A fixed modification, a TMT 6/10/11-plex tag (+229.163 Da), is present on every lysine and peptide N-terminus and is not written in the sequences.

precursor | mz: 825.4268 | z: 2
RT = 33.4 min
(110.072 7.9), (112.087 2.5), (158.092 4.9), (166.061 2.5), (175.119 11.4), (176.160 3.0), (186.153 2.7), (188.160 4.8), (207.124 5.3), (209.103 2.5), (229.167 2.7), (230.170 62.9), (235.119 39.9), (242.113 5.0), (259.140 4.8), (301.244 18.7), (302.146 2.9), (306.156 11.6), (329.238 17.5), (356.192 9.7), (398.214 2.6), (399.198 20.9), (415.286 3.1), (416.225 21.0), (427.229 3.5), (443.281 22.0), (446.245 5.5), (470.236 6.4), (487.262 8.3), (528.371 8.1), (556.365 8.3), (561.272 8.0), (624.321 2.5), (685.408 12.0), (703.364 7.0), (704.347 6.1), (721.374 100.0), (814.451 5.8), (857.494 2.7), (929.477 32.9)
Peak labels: 175.119 y1 +R | 416.225 y4 +PGS | 487.262 y5 +A | 624.321 y6 +H | 721.374 y7 +P | 329.238 b1 +V | 443.281 b2 +N | 556.365 b3 +L | 685.408 b4 +E | 814.451 b5 +E | 929.477 b6 +D | 158.092 y1-NH3 | 302.146 y3-NH3 | 398.214 y4-H2O | 399.198 y4-NH3 | 470.236 y5-NH3 | 703.364 y7-H2O | 704.347 y7-NH3 | 301.244 a1 | 415.286 a2 | 528.371 a3 | 207.124 PH-CO internal | 209.103 HA internal | 235.119 PH internal | 242.113 PGS internal | 306.156 PHA internal | 110.072 imm H | 112.087 imm R-NH3 | 230.170 cleaved tag
Candidate: VNLEEDPHAPGSR (confidence 99%)
Mods: only the fixed ones | Monoisotopic mass: 1648.8372 Da | Error: +1.1 ppm | Share of listed intensity explained: 90% | Bonds covered: 10 of 12 | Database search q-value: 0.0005 | From protein: Low-temperature-induced 65 kDa protein (KIW84_012911, A0A9D5BIT4) | Position in protein: 136-148 | Measured neutral mass: 1648.839 Da | Residues the ladder does not order: P10-S12

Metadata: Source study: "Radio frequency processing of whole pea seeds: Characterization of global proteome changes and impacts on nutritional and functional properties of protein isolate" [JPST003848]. Organism: Lathyrus oleraceus subsp. oleraceus. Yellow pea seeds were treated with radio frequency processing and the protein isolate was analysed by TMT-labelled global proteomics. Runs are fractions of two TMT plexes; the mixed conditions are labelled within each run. The sample: material: seed protein isolate. Cleaved with trypsin. Tandem mass spectra were obtained on Q Exactive by means of HCD fragmentation.